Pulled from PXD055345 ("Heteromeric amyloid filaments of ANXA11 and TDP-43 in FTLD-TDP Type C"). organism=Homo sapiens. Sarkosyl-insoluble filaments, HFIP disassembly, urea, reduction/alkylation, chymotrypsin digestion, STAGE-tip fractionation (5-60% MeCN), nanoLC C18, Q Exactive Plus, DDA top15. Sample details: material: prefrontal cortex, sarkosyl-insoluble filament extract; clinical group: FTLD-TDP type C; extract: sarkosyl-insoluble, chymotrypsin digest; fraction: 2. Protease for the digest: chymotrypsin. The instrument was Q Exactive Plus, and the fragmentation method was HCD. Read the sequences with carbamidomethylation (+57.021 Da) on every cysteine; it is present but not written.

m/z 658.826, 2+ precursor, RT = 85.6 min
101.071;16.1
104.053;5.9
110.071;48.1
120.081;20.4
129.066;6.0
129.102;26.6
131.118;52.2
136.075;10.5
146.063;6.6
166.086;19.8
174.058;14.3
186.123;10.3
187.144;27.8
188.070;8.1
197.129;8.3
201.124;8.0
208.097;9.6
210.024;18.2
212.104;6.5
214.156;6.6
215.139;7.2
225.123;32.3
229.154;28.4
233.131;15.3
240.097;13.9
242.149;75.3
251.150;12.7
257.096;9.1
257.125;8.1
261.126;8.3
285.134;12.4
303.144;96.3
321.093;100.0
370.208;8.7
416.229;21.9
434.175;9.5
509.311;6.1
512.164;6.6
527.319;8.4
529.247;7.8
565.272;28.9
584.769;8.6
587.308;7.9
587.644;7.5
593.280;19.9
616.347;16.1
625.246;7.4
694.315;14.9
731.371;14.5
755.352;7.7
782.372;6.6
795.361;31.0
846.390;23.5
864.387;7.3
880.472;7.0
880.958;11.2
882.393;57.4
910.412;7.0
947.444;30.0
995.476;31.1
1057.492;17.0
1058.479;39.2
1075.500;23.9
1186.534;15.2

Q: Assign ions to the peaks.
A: 101.071 [imm. Q] | 110.071 [imm. H] | 120.081 [imm. F] | 166.086 [y1] | 201.124 [int. SL] | 214.156 [a2] | 225.123 [b2-NH3] | 242.149 [b2] | 251.150 [int. IH] | 257.125 [int. QQ] | 285.134 [y2-H2O] | 303.144 [y2] | 370.208 [b3] | 416.229 [y3] | 529.247 [y9-H2O 2+] | 593.280 [y10-H2O 2+] | 616.347 [y5] | 731.371 [y6] | 846.390 [y7] | 947.444 [y8] | 1057.492 [y9-H2O] | 1058.479 [y9-NH3] | 1075.500 [y9] | 1186.534 [y10-NH3]

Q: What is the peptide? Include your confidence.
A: IQQTDDSLIHF (confidence 0.99)

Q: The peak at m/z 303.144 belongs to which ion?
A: The ion y2 accounts for m/z 303.144: the last 2 residues (HF), charge 1+.